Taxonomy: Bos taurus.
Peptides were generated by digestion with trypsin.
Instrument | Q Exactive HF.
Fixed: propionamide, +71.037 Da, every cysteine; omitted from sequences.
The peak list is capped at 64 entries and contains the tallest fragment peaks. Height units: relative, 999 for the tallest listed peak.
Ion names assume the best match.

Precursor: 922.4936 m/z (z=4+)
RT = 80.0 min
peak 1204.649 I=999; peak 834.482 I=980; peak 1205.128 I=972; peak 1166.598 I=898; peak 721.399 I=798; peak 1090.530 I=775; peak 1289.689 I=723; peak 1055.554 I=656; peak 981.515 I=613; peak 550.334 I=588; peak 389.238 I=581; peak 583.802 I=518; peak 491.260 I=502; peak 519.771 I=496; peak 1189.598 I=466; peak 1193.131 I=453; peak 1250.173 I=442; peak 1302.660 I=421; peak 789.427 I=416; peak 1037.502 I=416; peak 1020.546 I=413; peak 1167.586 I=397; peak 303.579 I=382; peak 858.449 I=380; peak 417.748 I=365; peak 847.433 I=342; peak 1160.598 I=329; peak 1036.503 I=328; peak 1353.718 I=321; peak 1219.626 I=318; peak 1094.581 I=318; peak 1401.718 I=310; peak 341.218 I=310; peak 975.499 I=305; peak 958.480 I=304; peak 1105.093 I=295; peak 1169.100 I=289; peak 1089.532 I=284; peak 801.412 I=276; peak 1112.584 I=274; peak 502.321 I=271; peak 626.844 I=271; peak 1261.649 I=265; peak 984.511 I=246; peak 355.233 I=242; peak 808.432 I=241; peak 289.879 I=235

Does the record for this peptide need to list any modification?
Yes, the peptide carries oxidation on M10.

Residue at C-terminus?
The residue is lysine (K).

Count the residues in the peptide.
It has 37 residues.

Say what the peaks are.
389.238 [y3 +LEK], 502.321 [y4 +I], 847.433 [y7 +TED], 975.499 [y8 +Q], 1090.530 [y9 +D], 1189.598 [y10 +V], 1302.660 [y11 +L], 984.511 [y18^2], 1055.554 [y20^2 +AA], 1105.093 [y21^2 +V], 1169.100 [y22^2 +Q], 1204.649 [y23^2 +A], 1289.689 [y25^2 +GI], 1353.718 [y27^2 +GA], 550.334 [b5], 721.399 [b8 +GGG], 834.482 [b9 +L], 417.748 [b9^2], 981.515 [b10 +M[Oxidation]], 491.260 [b10^2], 519.771 [b11^2 +G], 1166.598 [b13 +AG], 583.802 [b13^2], 789.427 [b17^2], 1193.131 [b26^2], 958.480 [y8-NH3], 1160.598 [y22-NH3^2], 1020.546 [b11-H2O], 1261.649 [b14-H2O]

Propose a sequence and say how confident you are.
1) HVTVIGGGLM[Oxidation]GAGIAQVAAATGHTVVLVDQTEDILEK, very high